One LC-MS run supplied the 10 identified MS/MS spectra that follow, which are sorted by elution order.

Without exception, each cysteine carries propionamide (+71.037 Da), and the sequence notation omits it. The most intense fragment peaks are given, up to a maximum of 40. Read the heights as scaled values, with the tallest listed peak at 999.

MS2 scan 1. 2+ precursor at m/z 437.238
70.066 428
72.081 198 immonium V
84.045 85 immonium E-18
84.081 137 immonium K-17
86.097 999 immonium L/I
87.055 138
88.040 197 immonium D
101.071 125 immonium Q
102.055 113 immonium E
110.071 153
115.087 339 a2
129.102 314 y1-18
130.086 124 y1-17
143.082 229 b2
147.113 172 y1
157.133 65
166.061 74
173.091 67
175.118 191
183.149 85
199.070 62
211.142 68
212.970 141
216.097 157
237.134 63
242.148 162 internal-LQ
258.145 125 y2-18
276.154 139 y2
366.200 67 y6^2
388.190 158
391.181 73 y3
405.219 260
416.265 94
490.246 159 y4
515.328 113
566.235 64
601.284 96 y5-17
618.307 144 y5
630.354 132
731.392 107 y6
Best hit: AALQVDEK
Confidence in the match: 99%
Not ruled out: n/a
Cleavages seen: 6 of 7

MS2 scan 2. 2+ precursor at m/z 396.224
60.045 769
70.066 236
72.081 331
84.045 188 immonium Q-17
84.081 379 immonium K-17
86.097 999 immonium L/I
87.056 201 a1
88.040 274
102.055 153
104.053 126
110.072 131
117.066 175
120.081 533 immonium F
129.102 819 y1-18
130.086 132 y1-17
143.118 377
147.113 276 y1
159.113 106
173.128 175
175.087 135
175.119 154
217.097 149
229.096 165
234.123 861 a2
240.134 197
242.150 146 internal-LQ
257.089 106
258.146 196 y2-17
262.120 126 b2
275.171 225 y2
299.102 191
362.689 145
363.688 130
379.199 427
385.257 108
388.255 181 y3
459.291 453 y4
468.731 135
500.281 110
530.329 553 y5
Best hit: NFAALQK
Confidence in the match: 98%
Not ruled out: n/a
Cleavages seen: 5 of 6

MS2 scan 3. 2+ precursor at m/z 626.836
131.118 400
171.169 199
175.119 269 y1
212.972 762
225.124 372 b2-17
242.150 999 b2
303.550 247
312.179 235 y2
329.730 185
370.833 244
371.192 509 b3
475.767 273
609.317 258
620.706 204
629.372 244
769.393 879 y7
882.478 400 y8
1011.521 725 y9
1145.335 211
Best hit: LQELGGTLEHR
Confidence in the match: 99%
Not ruled out: n/a
Cleavages seen: 5 of 10

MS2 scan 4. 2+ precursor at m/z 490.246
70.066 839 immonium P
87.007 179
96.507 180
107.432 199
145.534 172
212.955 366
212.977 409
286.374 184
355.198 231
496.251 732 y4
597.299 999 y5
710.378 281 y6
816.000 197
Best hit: DGPLTGTYR
Confidence in the match: 90%
Not ruled out: n/a
Cleavages seen: 3 of 8

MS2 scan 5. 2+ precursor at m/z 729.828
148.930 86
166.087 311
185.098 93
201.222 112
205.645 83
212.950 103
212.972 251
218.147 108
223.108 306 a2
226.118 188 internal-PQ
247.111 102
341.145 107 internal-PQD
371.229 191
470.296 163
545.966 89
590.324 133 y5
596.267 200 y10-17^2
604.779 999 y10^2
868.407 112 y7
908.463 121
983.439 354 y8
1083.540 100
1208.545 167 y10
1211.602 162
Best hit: SYPQDDYSNLTR
Confidence in the match: 90%
Not ruled out: n/a
Cleavages seen: 4 of 11

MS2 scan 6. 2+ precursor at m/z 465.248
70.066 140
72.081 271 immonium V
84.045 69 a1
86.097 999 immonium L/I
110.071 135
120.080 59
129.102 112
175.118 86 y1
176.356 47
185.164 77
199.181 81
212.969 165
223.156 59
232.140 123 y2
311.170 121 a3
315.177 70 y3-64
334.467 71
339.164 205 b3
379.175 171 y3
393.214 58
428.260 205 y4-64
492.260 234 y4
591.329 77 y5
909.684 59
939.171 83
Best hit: [-17.0265]-QNLVIM[+15.9949]GR
Confidence in the match: 99%
Not ruled out: n/a
Cleavages seen: 5 of 7

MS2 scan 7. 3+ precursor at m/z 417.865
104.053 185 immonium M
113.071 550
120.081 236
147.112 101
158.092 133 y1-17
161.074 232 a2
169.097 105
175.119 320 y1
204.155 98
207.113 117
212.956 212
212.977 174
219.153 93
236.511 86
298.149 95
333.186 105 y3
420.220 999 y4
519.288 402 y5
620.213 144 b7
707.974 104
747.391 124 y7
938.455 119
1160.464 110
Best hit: GMGGAMDLVSSAR
Confidence in the match: 99%
Not ruled out: n/a
Cleavages seen: 6 of 12

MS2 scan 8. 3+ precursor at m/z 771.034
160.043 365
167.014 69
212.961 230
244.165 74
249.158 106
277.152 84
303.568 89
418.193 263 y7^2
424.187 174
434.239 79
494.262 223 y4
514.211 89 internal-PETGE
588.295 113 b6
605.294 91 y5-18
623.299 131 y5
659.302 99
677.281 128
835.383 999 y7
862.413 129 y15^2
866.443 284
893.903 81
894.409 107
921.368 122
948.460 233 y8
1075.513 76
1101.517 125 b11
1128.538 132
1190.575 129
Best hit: TSASLQPETGEYVLPDEPYSK
Confidence in the match: 90%
Not ruled out: n/a
Cleavages seen: 6 of 20

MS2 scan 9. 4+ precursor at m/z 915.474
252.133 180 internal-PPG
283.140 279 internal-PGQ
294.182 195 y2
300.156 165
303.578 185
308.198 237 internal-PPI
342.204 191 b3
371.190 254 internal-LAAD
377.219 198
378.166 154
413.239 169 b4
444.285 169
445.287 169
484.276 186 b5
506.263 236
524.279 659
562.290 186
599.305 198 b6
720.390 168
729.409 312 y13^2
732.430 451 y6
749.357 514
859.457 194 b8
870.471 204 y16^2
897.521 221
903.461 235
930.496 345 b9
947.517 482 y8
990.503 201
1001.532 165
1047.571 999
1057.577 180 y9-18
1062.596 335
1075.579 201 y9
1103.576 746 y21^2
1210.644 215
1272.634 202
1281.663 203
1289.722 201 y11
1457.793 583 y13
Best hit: DLLAADIFAPPISEPPGQSPGQPATLQTNPLDLFK
Confidence in the match: 90%
Not ruled out: n/a
Cleavages seen: 14 of 34
Further peaks fit a co-eluting peptide: AIDYVIFATGYSYAYPFLDDSIIK [z=3] - b3 300.156, b5 562.290, y9 1047.571, y10 1210.644

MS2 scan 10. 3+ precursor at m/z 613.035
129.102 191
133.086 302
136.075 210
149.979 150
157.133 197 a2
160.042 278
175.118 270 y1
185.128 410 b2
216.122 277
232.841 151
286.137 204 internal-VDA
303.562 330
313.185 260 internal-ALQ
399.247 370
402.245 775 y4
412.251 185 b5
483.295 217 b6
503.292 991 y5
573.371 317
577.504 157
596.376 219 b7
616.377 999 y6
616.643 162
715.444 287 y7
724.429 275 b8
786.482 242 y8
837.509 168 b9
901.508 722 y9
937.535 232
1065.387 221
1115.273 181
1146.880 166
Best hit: LAVGAALQLVDAVLTGAVR
Confidence in the match: 99%
Not ruled out: n/a
Cleavages seen: 13 of 18

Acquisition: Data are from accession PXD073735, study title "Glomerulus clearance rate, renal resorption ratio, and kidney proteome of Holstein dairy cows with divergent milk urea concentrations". The sample originates from Bos taurus. Proteins were proteolysed with trypsin. Run on Q Exactive HF.